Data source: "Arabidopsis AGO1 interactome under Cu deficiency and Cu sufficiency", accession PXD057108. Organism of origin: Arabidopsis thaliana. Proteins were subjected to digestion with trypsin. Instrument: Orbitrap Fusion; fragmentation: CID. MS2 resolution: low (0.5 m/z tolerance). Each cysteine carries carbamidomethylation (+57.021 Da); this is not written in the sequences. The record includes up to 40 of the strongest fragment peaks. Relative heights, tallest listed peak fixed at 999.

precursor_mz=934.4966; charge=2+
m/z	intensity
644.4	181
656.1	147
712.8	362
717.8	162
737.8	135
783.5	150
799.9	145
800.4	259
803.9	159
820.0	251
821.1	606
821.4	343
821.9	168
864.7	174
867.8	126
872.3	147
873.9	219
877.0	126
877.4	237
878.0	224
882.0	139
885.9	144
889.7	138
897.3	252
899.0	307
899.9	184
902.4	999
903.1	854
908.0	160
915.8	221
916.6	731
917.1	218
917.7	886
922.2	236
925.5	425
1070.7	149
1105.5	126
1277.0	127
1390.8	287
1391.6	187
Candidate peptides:
  NLHLNGNYGGALGANALAK (confidence 90%)
Monoisotopic mass: 1866.9700 Da; Error: +4.6 ppm; Intensity explained: 15%; Bond coverage: 4 of 18; Order not shown by the fragments: N1-L2, H3-L4, N5-N7, Y8-L12, G13-K19
Fragment ions: 644.4 is y7 | 1105.5 is y12 | 1390.8 is y15 | 821.1 is y17^2 | 925.5 is precursor-18^2